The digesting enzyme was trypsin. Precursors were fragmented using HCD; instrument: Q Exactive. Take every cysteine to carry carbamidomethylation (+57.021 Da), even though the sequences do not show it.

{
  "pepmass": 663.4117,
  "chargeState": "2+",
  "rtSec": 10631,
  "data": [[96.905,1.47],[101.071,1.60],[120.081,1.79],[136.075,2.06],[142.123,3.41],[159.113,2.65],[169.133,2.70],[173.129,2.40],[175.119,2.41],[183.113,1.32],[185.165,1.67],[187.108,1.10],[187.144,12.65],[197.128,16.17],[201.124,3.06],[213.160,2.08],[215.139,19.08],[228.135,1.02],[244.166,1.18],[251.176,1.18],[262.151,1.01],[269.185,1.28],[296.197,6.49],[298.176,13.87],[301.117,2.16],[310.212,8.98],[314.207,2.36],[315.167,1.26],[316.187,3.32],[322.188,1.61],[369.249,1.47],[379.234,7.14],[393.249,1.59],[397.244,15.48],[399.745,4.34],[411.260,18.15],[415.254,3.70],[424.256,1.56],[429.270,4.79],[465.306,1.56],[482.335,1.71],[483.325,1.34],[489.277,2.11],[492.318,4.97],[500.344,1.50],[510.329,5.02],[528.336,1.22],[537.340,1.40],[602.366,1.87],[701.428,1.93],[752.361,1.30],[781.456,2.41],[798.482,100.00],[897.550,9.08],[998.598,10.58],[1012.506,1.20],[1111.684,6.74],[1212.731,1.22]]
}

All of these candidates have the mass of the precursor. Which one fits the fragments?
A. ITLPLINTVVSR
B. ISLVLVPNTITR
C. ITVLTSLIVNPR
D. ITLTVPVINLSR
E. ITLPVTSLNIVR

D fits best.

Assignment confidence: confident, 99%
Peak assignments: y1 +R at 175.12 | y2 +S at 262.15 | y4 +NL at 489.28 | y5 +I at 602.37 | y6 +V at 701.43 | y7 +P at 798.48 | y7^2 at 399.75 | y8 +V at 897.55 | y9 +T at 998.60 | y10 +L at 1111.68 | y11 +T at 1212.73 | b2 +IT at 215.14 | b4 +LT at 429.27 | b5 +V at 528.34 | y7-NH3 at 781.46 | b2-H2O at 197.13 | b3-H2O at 310.21 | b4-H2O at 411.26 | b5-H2O at 510.33 | a2 at 187.14 | a5 at 500.34 | TV-CO internal at 173.13 | TV-H2O internal at 183.11 | VI-CO internal at 185.17 | TV internal at 201.12 | VI internal at 213.16 | IN internal at 228.14 | VPV internal at 296.20 | TVP internal at 298.18 | LTV internal at 314.21 | NLS internal at 315.17 | TLT internal at 316.19 | TVPV internal at 397.24 | TLTV internal at 415.25 | PVIN internal at 424.26 | PVINL internal at 537.34